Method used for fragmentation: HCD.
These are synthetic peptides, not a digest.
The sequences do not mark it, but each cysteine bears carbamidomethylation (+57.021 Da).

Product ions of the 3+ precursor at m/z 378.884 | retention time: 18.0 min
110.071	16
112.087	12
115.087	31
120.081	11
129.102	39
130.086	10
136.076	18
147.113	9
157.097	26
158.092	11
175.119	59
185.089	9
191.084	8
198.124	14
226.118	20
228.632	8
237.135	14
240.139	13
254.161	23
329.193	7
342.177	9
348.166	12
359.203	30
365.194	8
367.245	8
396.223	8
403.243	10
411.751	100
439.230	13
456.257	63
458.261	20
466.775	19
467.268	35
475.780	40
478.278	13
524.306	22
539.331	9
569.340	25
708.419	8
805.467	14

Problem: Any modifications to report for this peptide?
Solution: No reportable modification.

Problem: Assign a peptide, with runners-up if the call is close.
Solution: SPQPRLPPSR
Confidence: confident

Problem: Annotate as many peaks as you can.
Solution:
m/z 175.119: y1
m/z 359.203: y3
m/z 456.257: y4
m/z 228.632: y4++
m/z 569.340: y5
m/z 411.751: y7++
m/z 475.780: y8++
m/z 524.306: y9++
m/z 185.089: b2
m/z 158.092: y1-NH3
m/z 342.177: y3-NH3
m/z 439.230: y4-NH3
m/z 708.419: y6-NH3
m/z 805.467: y7-NH3
m/z 466.775: y8-H2O++
m/z 467.268: y8-NH3++
m/z 157.097: a2
m/z 198.124: PQ-CO internal
m/z 226.118: PQ internal
m/z 254.161: PR internal
m/z 367.245: PRL internal
m/z 112.087: imm(R-NH3)

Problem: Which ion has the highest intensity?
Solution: Ion y7++ is the peak at m/z 411.751: the last 7 residues (PRLPPSR), charge 2+.